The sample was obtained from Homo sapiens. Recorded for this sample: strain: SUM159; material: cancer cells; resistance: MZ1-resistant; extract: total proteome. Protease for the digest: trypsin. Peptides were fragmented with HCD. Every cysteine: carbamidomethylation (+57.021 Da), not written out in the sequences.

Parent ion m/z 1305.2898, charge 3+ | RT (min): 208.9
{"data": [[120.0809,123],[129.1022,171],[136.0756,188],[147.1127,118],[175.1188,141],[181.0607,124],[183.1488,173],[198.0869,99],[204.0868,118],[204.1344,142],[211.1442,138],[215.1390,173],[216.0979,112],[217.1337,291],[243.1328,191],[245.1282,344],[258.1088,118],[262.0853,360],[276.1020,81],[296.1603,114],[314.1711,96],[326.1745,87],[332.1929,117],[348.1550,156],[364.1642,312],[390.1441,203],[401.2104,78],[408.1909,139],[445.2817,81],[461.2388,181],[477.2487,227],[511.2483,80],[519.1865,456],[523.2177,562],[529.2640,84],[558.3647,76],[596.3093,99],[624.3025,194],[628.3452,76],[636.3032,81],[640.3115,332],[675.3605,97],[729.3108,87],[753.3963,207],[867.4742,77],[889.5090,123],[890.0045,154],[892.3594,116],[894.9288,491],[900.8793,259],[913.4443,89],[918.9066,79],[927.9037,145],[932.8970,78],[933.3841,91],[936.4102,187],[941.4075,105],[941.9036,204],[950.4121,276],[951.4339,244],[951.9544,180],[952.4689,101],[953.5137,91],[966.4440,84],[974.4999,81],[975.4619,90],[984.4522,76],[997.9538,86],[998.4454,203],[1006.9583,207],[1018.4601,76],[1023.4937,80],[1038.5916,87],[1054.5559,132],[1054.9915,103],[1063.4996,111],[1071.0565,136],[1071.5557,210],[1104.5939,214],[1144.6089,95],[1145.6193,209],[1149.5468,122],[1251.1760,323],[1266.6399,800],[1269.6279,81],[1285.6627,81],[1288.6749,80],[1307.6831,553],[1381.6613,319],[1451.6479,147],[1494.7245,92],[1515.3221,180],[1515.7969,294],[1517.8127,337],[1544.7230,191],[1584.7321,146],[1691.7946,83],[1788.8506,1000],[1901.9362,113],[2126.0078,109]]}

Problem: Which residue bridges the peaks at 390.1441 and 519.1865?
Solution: Peak-to-peak difference 129.0424; matches glutamate (E), residue mass 129.0426.

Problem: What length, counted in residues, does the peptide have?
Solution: 34 amino acid residues.

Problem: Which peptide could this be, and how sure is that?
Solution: NM[Oxidation]QEPIALHEM[Oxidation]DTSNGVLLPFYDPDTSIIYLCGK (confidence 99%)

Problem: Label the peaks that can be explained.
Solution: 147.1127: y1 +K | 204.1344: y2 +G | 364.1642: y3 +C | 477.2487: y4 +L | 640.3115: y5 +Y | 753.3963: y6 +I | 953.5137: y8 +SI | 1054.5559: y9 +T | 1266.6399: y11 +PD | 1381.6613: y12 +D | 1544.7230: y13 +Y | 1691.7946: y14 +F | 1788.8506: y15 +P | 894.9288: y15^2 | 1901.9362: y16 +L | 262.0853: b2 +NM[Oxidation] | 390.1441: b3 +Q | 519.1865: b4 +E | 913.4443: b8 | 900.8793: b16^2 | 950.4121: b17^2 +V | 1006.9583: b18^2 +L | 1063.4996: b19^2 +L | 129.1022: y1-H2O | 198.0869: b2-CH4SO | 892.3594: b16-NH3^2 | 941.4075: b17-H2O^2 | 941.9036: b17-NH3^2 | 997.9538: b18-H2O^2 | 998.4454: b18-NH3^2 | 1054.9915: b19-NH3^2 | 183.1488: int(PI-CO) | 211.1442: int(PI) | 217.1337: int(PF-CO) | 245.1282: int(PF) | 258.1088: int(QE) | 276.1020: int(M[Oxidation]Q) | 408.1909: int(PFY) | 523.2177: int(PFYD) | 120.0809: immonium F | 136.0756: immonium Y

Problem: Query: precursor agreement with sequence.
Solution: The theoretical value, m/z 1305.2826, yields a relative error of +5.5 ppm.

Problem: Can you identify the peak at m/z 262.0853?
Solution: The peak at m/z 262.0853 belongs to b2, i.e. the first 2 residues (NM), charge 1+.

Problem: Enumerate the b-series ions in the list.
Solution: b2, b3, b4, b8, b16, b17, b18 and b19.